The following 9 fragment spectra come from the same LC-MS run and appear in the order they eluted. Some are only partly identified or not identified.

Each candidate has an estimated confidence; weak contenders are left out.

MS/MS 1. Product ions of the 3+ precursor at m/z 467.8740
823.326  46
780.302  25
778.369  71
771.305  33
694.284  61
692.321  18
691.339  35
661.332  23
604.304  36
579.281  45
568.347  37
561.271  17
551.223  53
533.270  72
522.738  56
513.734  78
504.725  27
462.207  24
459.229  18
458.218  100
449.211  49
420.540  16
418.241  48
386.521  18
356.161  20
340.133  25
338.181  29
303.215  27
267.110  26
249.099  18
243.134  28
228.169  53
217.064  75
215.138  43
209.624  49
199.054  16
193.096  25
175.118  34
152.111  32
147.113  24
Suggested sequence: C(pyrocam)TLEHSSADDRK
Reliability: 75%
Peak assignments: {"y1": 147.113, "y2": 303.215, "y2++": 152.111, "y3": 418.241, "y3++": 209.624, "y4": 533.270, "y5": 604.304, "y6": 691.339, "y7": 778.369, "y8++": 458.218, "y9++": 522.738, "y10++": 579.281, "y10+++": 386.521, "y8-H2O++": 449.211, "y9-H2O++": 513.734, "b3-H2O": 340.133, "b7-H2O": 780.302, "a2": 217.064, "int. TL": 215.138, "int. LE": 243.134, "int. EH-H2O": 249.099, "int. EH": 267.110}

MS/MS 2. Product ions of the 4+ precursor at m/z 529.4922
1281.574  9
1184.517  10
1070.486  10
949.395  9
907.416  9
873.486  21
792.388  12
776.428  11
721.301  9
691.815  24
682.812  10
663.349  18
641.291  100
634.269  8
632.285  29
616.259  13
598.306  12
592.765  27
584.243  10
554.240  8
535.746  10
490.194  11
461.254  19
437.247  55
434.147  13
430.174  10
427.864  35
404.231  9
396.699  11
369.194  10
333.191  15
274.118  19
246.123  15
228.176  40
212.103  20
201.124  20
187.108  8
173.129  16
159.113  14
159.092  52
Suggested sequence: ISWC(cam)SVTPNYDH(cam)HGAWK
Reliability: 70%
Peak assignments: {"y2": 333.191, "y3": 404.231, "y4": 461.254, "y5": 598.306, "y6": 792.388, "y6++": 396.699, "y7": 907.416, "y8": 1070.486, "y8++": 535.746, "y9": 1184.517, "y9++": 592.765, "y10": 1281.574, "y10++": 641.291, "y10+++": 427.864, "y11++": 691.815, "b2": 201.124, "b5": 634.269, "y9-NH3++": 584.243, "y10-H2O++": 632.285, "y11-H2O++": 682.812, "y15-NH3++": 949.395, "b3-H2O": 369.194, "b5-H2O": 616.259, "a2": 173.129, "int. SV-CO": 159.113, "int. SV": 187.108, "int. PN": 212.103, "int. SW-CO": 246.123, "int. SW": 274.118, "int. SWC(cam)": 434.147, "int. PNYD": 490.194, "Imm-W": 159.092}

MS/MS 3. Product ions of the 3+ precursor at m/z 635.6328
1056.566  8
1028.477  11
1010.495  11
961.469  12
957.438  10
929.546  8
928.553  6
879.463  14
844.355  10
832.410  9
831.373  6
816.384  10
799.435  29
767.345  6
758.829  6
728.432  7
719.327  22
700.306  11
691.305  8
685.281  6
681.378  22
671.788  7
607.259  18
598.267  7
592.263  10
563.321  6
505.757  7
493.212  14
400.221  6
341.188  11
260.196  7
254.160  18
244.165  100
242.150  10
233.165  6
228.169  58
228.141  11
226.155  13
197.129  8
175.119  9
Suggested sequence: RPC(cam)FSALELDEGYVPK, carrying an aluminium ion in place of three protons (+23.958 Da) at an undetermined site
Reliability: 90%
Peak assignments: {"y2": 244.165, "y5": 563.321, "b2": 254.160, "b6": 719.327, "b7": 832.410, "b8++": 493.212, "b10++": 607.259, "b11++": 671.788, "b12++": 700.306, "b14++": 831.373, "y2-H2O": 226.155, "b10-H2O++": 598.267, "b12-H2O++": 691.305, "int. VP": 197.129}

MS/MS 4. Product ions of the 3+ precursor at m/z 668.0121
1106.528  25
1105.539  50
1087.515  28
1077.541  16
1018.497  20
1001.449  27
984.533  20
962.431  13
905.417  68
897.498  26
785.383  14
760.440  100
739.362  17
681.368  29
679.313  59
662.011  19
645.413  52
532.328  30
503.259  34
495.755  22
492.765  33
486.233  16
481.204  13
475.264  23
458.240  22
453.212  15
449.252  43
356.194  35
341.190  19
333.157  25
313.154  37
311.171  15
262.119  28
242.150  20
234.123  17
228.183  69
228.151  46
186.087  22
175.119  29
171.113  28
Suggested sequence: YLRPYD(-h2o)DISHDLMLLR
Reliability: 45%
Also possible: YLRPYDD(-h2o)ISHDLMLLR (45%)
Positional isomers that this scan does not fully resolve.
Peak assignments for the leading candidate: {"y1": 175.119, "y4": 532.328, "y5": 645.413, "y6": 760.440, "y7": 897.498, "y7++": 449.252, "y8": 984.533, "y8++": 492.765, "b7": 905.417, "b7++": 453.212, "b8": 1018.497, "b9": 1105.539, "b11++": 679.313, "b9-H2O": 1087.515, "a9": 1077.541, "prec-H2O+++": 662.011}

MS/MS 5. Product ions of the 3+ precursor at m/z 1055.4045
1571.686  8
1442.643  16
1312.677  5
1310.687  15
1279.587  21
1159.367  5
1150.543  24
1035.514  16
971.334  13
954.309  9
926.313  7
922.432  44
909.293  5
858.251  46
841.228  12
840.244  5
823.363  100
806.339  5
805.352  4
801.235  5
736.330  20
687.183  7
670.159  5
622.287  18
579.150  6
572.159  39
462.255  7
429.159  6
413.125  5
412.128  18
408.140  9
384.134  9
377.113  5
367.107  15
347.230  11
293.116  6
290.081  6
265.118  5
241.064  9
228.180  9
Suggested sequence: C(pyrocam)PGNC(cam)DNGLC(cam)TNSC(cam)EYEDLVSNC(cam)DSLK
Reliability: 70%
Peak assignments: {"y3": 347.230, "y4": 462.255, "y5": 622.287, "y6": 736.330, "y7": 823.363, "y8": 922.432, "y9": 1035.514, "y10": 1150.543, "y11": 1279.587, "y12": 1442.643, "y13": 1571.686, "b2": 241.064, "b4": 412.128, "b5": 572.159, "b6": 687.183, "b7": 801.235, "b8": 858.251, "b9": 971.334, "y7-H2O": 805.352, "y7-NH3": 806.339, "b6-NH3": 670.159, "b8-H2O": 840.244, "b8-NH3": 841.228, "b9-NH3": 954.309, "a4": 384.134, "int. C(cam)E": 290.081, "int. SC(cam)E": 377.113, "int. YED": 408.140}

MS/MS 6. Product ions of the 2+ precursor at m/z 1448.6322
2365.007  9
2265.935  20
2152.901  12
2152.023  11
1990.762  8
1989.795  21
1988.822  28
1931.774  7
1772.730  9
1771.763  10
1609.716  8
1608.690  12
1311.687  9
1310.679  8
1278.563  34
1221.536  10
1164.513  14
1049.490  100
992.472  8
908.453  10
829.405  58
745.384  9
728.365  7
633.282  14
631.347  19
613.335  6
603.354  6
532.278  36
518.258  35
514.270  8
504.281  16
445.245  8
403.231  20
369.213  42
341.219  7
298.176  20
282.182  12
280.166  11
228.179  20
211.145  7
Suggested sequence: SPIAYVNYGC(cam)YC(cam)GLGGN(deam)GYPVDDIDR
Reliability: 99%
Peak assignments: {"y3": 403.231, "y4": 518.258, "y5": 633.282, "y7": 829.405, "y8": 992.472, "y9": 1049.490, "y10": 1164.513, "y11": 1221.536, "y12": 1278.563, "y15": 1608.690, "y16": 1771.763, "y17": 1931.774, "y18": 1988.822, "y20": 2265.935, "y21": 2365.007, "b3": 298.176, "b4": 369.213, "b5": 532.278, "b6": 631.347, "b7": 745.384, "b8": 908.453, "b3-H2O": 280.166, "b5-H2O": 514.270, "b6-H2O": 613.335, "b7-NH3": 728.365, "a4": 341.219, "a5": 504.281, "a6": 603.354, "int. PI": 211.145, "int. PIA": 282.182, "int. PIAY": 445.245}

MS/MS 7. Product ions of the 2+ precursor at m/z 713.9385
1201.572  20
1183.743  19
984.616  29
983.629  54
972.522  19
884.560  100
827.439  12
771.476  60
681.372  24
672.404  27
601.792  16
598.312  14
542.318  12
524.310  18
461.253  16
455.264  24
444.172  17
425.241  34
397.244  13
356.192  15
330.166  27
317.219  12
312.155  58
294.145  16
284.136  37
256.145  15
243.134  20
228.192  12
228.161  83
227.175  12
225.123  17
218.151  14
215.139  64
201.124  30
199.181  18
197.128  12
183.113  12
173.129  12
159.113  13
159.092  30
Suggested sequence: ELSLVIVNQLVAK as its M+1 isotope
Reliability: 99%
Peak assignments: {"y2": 218.151, "y3": 317.219, "y6": 672.404, "y7": 771.476, "y8": 884.560, "y9": 983.629, "y11": 1183.743, "b2": 243.134, "b3": 330.166, "b5": 542.318, "y2-NH3": 201.124, "b2-H2O": 225.123, "b3-H2O": 312.155, "b4-H2O": 425.241, "b5-H2O": 524.310, "a2": 215.139, "int. NQL": 356.192, "int. IVNQ": 455.264}

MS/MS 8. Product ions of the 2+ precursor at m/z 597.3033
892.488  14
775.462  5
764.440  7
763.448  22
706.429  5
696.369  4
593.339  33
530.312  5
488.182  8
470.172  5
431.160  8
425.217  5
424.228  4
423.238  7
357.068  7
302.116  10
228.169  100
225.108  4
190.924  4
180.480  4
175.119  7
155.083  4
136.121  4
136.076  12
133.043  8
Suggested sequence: (fo)-IC(cam)EGLGLTFR
Reliability: 90%
Peak assignments: {"y1": 175.119, "y3": 423.238, "y5": 593.339, "y6": 706.429, "y7": 763.448, "y8": 892.488, "b2": 302.116, "b3": 431.160, "b4": 488.182, "b4-H2O": 470.172, "Imm-C(cam)": 133.043}

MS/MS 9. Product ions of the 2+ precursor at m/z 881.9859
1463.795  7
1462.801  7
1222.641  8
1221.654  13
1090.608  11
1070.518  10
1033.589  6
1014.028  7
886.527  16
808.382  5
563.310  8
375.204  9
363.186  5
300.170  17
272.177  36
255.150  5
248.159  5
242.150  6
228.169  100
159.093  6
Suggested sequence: WILQMGFPLITVDTK as its M+1 isotope
Reliability: 99%
Peak assignments: {"y2": 248.159, "y3": 363.186, "y5": 563.310, "y8": 886.527, "y9": 1033.589, "y10": 1090.608, "y11": 1221.654, "y13": 1462.801, "b2": 300.170, "a2": 272.177, "int. LQ": 242.150, "Imm-W": 159.093, "y13 13C": 1463.795}

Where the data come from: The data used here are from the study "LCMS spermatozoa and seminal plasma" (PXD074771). This sample is of Equus caballus origin. Recorded for this sample: material: spermatozoa (semen pellet). The proteins were cleaved with trypsin. The instrument in this experiment was Q Exactive HF; ions were fragmented by HCD.